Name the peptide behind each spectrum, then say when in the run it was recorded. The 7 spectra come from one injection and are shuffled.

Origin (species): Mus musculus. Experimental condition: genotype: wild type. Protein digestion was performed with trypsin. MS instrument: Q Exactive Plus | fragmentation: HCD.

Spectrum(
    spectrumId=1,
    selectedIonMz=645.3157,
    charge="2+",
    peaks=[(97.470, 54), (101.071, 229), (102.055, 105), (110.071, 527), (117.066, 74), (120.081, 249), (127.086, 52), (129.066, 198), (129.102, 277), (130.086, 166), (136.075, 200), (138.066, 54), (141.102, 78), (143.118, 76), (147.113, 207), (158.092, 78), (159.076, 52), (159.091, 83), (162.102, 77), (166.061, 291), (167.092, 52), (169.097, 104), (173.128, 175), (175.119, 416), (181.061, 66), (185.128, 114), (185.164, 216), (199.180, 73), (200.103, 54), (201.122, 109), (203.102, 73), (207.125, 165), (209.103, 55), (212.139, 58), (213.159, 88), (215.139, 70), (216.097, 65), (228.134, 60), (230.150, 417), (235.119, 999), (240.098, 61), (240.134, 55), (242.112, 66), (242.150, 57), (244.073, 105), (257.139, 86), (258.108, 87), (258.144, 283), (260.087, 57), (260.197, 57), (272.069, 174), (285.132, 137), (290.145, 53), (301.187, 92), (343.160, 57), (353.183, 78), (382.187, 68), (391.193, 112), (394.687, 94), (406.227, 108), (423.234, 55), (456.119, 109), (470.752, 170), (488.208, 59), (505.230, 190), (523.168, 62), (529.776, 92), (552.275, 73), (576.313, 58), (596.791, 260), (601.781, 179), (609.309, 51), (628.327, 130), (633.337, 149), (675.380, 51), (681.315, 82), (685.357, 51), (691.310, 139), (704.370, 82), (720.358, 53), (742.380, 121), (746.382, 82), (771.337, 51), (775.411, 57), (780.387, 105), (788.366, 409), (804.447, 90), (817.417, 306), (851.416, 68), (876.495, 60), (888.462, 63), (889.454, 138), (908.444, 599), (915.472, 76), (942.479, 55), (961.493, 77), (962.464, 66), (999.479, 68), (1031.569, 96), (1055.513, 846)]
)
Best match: PHFGAVEETFR (0.99)
Annotation:
175.12 → y1
423.23 → y3
552.28 → y4
681.32 → y5
780.39 → y6
851.42 → y7
908.44 → y8
1055.51 → y9
596.79 → y10^2+
235.12 → b2
382.19 → b3
609.31 → b6
158.09 → y1-NH3
207.13 → a2
228.13 → GAV internal
102.06 → immonium E
110.07 → immonium H
120.08 → immonium F
RT (min): 71.2

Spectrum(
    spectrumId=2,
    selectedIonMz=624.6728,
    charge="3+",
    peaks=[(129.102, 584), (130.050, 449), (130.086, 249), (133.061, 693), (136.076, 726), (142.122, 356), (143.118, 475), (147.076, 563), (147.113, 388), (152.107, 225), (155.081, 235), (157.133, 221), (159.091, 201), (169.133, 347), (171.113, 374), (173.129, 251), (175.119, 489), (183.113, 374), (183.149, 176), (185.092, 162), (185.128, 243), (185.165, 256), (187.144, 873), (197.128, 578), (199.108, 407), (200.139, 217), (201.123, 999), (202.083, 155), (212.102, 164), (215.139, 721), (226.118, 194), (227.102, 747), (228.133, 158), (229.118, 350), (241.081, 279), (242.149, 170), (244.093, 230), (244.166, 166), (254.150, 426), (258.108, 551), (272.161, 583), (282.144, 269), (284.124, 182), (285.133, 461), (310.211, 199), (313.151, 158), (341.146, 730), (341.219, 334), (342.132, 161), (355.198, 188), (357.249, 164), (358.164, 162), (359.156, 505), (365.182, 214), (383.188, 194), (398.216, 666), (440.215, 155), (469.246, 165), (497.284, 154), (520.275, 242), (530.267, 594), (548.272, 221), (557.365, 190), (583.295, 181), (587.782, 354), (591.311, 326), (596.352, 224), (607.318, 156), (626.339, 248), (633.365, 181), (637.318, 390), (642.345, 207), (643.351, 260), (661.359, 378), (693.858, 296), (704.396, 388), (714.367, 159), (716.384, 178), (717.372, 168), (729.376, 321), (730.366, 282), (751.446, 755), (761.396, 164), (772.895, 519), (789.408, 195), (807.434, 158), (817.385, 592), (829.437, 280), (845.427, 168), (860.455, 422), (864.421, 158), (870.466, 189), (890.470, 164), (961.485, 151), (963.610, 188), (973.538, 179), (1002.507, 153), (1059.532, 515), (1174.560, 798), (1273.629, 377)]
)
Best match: LTLSALVDGK(cam)SFNAGGHK (0.90)
Annotation:
147.11 → y1
398.22 → y4
469.25 → y5
583.30 → y6
730.37 → y7
817.39 → y8
1002.51 → y9
1059.53 → y10
530.27 → y10^2+
1174.56 → y11
587.78 → y11^2+
1273.63 → y12
637.32 → y12^2+
693.86 → y13^2+
729.38 → y14^2+
772.90 → y15^2+
829.44 → y16^2+
215.14 → b2
129.10 → y1-H2O
130.09 → y1-NH3
197.13 → b2-H2O
310.21 → b3-H2O
187.14 → a2
254.15 → LSA-H2O internal
272.16 → LSA internal
RT (min): 99.6

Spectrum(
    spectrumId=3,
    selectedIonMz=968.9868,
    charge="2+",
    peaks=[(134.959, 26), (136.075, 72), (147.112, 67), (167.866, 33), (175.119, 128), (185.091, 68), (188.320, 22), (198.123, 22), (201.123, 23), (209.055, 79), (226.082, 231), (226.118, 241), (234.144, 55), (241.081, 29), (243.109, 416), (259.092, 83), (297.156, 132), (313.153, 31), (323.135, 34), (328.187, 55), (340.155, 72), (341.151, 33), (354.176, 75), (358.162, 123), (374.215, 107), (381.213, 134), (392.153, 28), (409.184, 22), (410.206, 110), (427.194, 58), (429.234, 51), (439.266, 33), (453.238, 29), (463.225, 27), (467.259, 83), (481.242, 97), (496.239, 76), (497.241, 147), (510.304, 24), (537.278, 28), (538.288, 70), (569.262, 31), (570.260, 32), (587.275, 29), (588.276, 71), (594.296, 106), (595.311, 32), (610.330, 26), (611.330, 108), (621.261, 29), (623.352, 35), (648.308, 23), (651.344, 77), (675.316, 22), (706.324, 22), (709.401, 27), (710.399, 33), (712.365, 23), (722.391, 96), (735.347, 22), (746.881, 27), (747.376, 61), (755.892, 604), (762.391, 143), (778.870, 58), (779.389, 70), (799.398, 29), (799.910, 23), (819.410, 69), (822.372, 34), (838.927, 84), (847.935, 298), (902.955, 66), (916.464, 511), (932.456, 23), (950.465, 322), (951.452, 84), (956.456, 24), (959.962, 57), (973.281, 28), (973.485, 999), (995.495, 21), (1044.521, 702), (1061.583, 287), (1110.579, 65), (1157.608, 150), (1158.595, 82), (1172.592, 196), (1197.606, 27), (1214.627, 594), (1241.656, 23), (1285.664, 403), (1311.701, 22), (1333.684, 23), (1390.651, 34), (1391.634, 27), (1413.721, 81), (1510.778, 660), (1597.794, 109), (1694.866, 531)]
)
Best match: NQPSPQAGLAGPGPAGYGAAR (0.99)
Annotation:
175.12 → y1
374.22 → y4
537.28 → y5
594.30 → y6
762.39 → y8
819.41 → y9
916.46 → y10
973.49 → y11
1044.52 → y12
1157.61 → y13
1214.63 → y14
1285.66 → y15
1413.72 → y16
1510.78 → y17
755.89 → y17^2+
1597.79 → y18
1694.87 → y19
847.94 → y19^2+
243.11 → b2
427.19 → b4
648.31 → y7-NH3
956.46 → y11-NH3
1197.61 → y14-NH3
747.38 → y17-NH3^2+
838.93 → y19-H2O^2+
902.96 → y20-H2O^2+
226.08 → b2-NH3
323.14 → b3-NH3
409.18 → b4-H2O
185.09 → PS internal
198.12 → QP-CO internal
226.12 → QP internal
297.16 → PQA internal
313.15 → QPS internal
354.18 → PQAG internal
410.21 → QPSP internal
467.26 → PQAGL internal
481.24 → PSPQA internal
136.08 → immonium Y
RT (min): 68.0

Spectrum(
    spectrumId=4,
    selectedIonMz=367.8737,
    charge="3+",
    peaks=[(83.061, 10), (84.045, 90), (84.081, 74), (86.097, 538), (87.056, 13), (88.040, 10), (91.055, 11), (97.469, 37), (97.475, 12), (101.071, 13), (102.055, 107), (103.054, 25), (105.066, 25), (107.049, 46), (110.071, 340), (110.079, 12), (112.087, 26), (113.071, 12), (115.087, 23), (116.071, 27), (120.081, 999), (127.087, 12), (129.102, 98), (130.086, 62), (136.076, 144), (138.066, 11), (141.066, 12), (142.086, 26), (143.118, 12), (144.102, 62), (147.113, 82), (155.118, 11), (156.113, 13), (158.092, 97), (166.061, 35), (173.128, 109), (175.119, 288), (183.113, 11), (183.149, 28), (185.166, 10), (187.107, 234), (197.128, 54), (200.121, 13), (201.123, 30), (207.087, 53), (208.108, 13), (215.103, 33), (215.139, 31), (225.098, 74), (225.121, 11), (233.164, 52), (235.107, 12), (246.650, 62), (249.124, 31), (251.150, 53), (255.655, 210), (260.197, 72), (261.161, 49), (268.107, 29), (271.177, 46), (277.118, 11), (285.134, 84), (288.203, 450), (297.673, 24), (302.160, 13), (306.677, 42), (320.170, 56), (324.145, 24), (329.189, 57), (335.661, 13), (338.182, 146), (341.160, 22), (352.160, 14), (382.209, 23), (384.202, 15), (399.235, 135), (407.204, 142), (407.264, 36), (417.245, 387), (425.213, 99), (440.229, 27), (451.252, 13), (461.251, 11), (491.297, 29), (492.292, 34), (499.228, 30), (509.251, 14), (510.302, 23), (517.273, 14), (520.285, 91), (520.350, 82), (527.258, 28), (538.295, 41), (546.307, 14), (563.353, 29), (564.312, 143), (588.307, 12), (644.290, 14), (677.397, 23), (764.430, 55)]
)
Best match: SLHSLFELR (0.99)
Annotation:
175.12 → y1
288.20 → y2
417.25 → y3
564.31 → y4
677.40 → y5
764.43 → y6
451.25 → y7^2+
201.12 → b2
338.18 → b3
425.21 → b4
538.30 → b5
158.09 → y1-NH3
271.18 → y2-NH3
399.24 → y3-H2O
200.12 → y3-H2O^2+
546.31 → y4-H2O
183.11 → b2-H2O
320.17 → b3-H2O
407.20 → b4-H2O
520.29 → b5-H2O
173.13 → a2
510.30 → a5
207.09 → HS-H2O internal
225.10 → HS internal
233.16 → LF-CO internal
249.12 → FE-CO internal
251.15 → LH internal
261.16 → LF internal
277.12 → FE internal
84.05 → immonium E-H2O
86.10 → immonium L/I
102.06 → immonium E
110.07 → immonium H
112.09 → immonium R-NH3
120.08 → immonium F
RT (min): 98.7

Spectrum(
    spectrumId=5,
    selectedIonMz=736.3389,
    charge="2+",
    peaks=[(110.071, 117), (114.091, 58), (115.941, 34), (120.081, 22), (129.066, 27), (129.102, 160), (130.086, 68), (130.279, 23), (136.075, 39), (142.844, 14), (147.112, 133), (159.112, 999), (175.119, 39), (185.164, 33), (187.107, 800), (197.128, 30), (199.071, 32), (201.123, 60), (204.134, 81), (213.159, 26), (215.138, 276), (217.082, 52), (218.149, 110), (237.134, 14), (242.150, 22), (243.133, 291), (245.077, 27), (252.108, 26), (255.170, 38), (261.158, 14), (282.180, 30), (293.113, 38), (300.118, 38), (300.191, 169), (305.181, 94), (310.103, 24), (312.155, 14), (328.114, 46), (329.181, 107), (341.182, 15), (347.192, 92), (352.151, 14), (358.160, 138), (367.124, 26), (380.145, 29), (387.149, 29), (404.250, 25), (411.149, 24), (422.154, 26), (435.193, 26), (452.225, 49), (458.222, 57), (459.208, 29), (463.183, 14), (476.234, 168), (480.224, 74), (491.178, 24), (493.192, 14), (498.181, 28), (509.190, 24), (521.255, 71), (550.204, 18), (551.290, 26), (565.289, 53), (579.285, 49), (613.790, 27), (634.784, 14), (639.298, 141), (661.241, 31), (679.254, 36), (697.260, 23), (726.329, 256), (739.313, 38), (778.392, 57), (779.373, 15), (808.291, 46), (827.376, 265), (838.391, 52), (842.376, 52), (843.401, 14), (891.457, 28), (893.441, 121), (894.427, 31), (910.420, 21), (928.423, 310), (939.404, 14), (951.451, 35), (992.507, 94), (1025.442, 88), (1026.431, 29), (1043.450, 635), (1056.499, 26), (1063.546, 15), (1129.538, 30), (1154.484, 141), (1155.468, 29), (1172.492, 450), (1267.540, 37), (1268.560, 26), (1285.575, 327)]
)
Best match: SVLEN(deam)TTSYEEAK (0.99)
Annotation:
147.11 → y1
218.15 → y2
347.19 → y3
476.23 → y4
639.30 → y5
726.33 → y6
827.38 → y7
928.42 → y8
1043.45 → y9
1172.49 → y10
1285.58 → y11
187.11 → b2
300.19 → b3
129.10 → y1-H2O
130.09 → y1-NH3
201.12 → y2-NH3
329.18 → y3-H2O
458.22 → y4-H2O
459.21 → y4-NH3
910.42 → y8-H2O
1025.44 → y9-H2O
1026.43 → y9-NH3
1154.48 → y10-H2O
1155.47 → y10-NH3
1268.56 → y11-NH3
634.78 → y11-NH3^2+
282.18 → b3-H2O
159.11 → a2
185.16 → VL-CO internal
199.07 → N(deam)T-H2O internal
213.16 → VL internal
215.14 → LE-CO internal
217.08 → N(deam)T internal
243.13 → LE internal
245.08 → EN(deam) internal
293.11 → YE internal
352.15 → TSY internal
358.16 → LEN(deam) internal
380.15 → SYE internal
422.15 → YEE internal
493.19 → YEEA internal
509.19 → SYEE internal
136.08 → immonium Y
RT (min): 63.7

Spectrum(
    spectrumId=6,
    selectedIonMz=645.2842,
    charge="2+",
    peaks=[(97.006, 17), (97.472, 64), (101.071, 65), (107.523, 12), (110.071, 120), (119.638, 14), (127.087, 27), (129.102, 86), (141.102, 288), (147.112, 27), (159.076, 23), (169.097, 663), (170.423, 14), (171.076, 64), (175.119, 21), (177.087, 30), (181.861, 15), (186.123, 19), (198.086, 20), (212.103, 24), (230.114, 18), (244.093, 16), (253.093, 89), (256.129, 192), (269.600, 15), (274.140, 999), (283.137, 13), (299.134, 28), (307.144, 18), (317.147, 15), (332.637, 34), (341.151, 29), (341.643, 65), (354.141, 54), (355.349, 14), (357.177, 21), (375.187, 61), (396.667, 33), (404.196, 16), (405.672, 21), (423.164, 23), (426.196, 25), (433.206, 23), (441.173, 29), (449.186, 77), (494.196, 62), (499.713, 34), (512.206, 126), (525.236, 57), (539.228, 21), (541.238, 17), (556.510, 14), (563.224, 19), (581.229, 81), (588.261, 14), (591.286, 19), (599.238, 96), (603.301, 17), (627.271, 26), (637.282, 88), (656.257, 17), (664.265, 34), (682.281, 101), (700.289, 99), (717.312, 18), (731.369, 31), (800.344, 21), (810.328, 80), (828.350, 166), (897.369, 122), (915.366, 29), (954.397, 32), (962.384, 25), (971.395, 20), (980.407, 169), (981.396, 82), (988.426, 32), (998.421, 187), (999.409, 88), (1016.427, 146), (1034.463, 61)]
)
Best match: HDTSASTQSTPAS (0.99)
Annotation:
177.09 → y2
274.14 → y3
375.19 → y4
253.09 → b2
354.14 → b3
441.17 → b4
512.21 → b5
599.24 → b6
700.29 → b7
828.35 → b8
1016.43 → b10
159.08 → y2-H2O
256.13 → y3-H2O
357.18 → y4-H2O
423.16 → b4-H2O
494.20 → b5-H2O
581.23 → b6-H2O
682.28 → b7-H2O
341.64 → b7-H2O^2+
405.67 → b8-H2O^2+
897.37 → b9-H2O
449.19 → b9-H2O^2+
998.42 → b10-H2O
999.41 → b10-NH3
499.71 → b10-H2O^2+
988.43 → a10
141.10 → PA-CO internal
169.10 → PA internal
212.10 → TQ-H2O internal
230.11 → TQ internal
299.13 → STQ-H2O internal
317.15 → STQ internal
101.07 → immonium Q
110.07 → immonium H
RT (min): 22.6

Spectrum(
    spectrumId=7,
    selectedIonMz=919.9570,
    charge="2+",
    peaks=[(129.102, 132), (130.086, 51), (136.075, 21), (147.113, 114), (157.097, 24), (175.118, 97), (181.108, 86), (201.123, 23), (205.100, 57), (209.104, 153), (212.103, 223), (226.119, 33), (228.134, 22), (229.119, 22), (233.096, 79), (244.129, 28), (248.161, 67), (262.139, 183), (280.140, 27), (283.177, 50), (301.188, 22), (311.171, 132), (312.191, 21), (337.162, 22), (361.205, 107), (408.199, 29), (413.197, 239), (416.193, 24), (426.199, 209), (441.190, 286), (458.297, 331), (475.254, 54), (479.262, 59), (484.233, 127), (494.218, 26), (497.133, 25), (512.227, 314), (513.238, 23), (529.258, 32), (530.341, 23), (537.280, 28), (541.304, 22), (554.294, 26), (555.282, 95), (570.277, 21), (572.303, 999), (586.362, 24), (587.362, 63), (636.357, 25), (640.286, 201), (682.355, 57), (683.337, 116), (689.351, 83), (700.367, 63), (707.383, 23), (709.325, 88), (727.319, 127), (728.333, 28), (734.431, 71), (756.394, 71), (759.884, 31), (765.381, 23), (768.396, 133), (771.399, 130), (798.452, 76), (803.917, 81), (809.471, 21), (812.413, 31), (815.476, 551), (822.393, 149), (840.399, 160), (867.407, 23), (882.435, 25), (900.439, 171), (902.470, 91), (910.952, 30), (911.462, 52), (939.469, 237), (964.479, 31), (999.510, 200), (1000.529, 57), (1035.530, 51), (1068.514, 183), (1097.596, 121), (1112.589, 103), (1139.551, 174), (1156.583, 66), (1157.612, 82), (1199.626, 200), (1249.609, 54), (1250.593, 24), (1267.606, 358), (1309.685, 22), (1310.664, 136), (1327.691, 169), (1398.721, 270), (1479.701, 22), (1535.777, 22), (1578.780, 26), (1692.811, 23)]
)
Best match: TMAHAQSLVEAQPNVDK (0.99)
Annotation:
147.11 → y1
262.14 → y2
361.21 → y3
475.25 → y4
572.30 → y5
700.37 → y6
771.40 → y7
900.44 → y8
999.51 → y9
1112.59 → y10
1199.63 → y11
1327.69 → y12
1398.72 → y13
1535.78 → y14
768.40 → y14^2+
803.92 → y15^2+
233.10 → b2
441.19 → b4
512.23 → b5
640.29 → b6
727.32 → b7
840.40 → b8
939.47 → b9
1068.51 → b10
1139.55 → b11
570.28 → b11^2+
1267.61 → b12
1692.81 → b16
129.10 → y1-H2O
130.09 → y1-NH3
244.13 → y2-H2O
554.29 → y5-H2O
555.28 → y5-NH3
682.36 → y6-H2O
683.34 → y6-NH3
882.44 → y8-H2O
1309.69 → y12-H2O
1310.66 → y12-NH3
759.88 → y14-NH3^2+
494.22 → b5-H2O
822.39 → b8-H2O
1249.61 → b12-H2O
1250.59 → b12-NH3
205.10 → a2
413.20 → a4
484.23 → a5
812.41 → a8
910.95 → prec-H2O^2+
181.11 → AH-CO internal
201.12 → SL internal
209.10 → AH internal
212.10 → PN internal
226.12 → QP internal
229.12 → VE internal
280.14 → AHA internal
311.17 → PNV internal
337.16 → HAQ internal
408.20 → AHAQ internal
426.20 → EAQP internal
RT (min): 58.8